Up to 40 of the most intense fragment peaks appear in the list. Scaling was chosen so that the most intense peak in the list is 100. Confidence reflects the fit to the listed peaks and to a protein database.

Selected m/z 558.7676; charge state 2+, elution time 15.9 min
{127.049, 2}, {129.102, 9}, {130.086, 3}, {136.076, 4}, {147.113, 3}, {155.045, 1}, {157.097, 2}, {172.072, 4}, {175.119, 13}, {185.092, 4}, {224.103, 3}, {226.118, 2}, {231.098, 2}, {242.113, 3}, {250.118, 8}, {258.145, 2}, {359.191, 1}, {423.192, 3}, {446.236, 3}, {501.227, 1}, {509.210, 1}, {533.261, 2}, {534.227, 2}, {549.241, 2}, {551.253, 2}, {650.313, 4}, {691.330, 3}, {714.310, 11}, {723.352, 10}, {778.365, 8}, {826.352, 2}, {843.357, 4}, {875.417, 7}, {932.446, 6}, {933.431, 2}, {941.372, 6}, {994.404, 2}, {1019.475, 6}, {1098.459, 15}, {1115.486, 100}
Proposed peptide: PSGPSGTSPSSR
P(correct): 99%
Modifications: none
Formula: C44H73N15O19
Precursor mass error: -0.1 ppm
Species: Plasmodium falciparum
Precursor neutral mass: 1115.521 Da
Fragment matches:
- y1 +R, 175.12
- y4 +PSS, 446.24
- y5 +S, 533.26
- y7 +GT, 691.33
- y8 +S, 778.37
- y9 +P, 875.42
- y10 +G, 932.45
- y11 +S, 1019.48
- b2 +PS, 185.09
- b3 +G, 242.11
- y11-H2O(2+), 501.23
- b3-H2O, 224.10
- a2, 157.10

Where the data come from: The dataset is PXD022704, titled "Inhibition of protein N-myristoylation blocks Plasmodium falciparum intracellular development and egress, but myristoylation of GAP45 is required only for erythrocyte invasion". The sample was sourced from Plasmodium falciparum 3D7. The study tests how inhibiting N-myristoyltransferase with IMP-1002 during schizogony affects protein myristoylation in synchronized blood-stage Plasmodium falciparum. Parasites were metabolically labelled with the myristic acid analogue YnMyr for 11 hours (34 to 45 hours post-invasion) in the presence of IMP-1002 or DMSO. Labelled proteins were click-tagged, enriched on neutravidin and quantified label-free, with 3 biological replicates each injected 3 times. Conditions of this sample: strain: 3D7; material: schizont-stage parasites (saponin-lysed infected erythrocytes); treatment: vehicle (DMSO); time: 11 hours labelling, 34 to 45 hours post-invasion; medium: RPMI 1640 with Albumax II; extract: YnMyr-labelled proteins, neutravidin enriched. Enzyme: trypsin. MS/MS acquired on Q Exactive.